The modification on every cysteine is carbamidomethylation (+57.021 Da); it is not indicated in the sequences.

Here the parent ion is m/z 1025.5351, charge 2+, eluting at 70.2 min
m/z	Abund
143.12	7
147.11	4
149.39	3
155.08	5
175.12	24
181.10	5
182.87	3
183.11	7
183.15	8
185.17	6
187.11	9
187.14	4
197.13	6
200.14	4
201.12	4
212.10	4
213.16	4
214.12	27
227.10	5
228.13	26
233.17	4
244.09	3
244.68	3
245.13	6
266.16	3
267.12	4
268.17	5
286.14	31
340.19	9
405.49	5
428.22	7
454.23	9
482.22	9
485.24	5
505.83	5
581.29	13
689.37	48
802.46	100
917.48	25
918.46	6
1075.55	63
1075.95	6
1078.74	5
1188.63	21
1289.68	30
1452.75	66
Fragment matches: {"143.12": "a2", "175.12": "y1", "183.11": "internal-IS-H2O", "201.12": "internal-IS", "214.12": "internal-VN", "245.13": "internal-PF", "286.14": "b3", "428.22": "y4-NH3", "482.22": "b5-NH3", "581.29": "b6-NH3", "689.37": "y6", "802.46": "y7", "917.48": "y8", "1075.55": "y10", "1188.63": "y11", "1289.68": "y12", "1452.75": "y13"}
Sequence: LGDVNVYTISADLPFAQAR (confident)
Modified residues: none; Formula: C92H144N24O29; Mass error: +1.2 ppm; Intensity explained: 75%; Backbone bonds with an ion: 9 of 18; Neutral mass: 2049.056 Da; Residues the ladder does not order: L1-D3, V4-V6, S10-A11, P14-A18

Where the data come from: Recorded for this sample: organism: Bacillus sp. The proteins underwent trypsin digestion.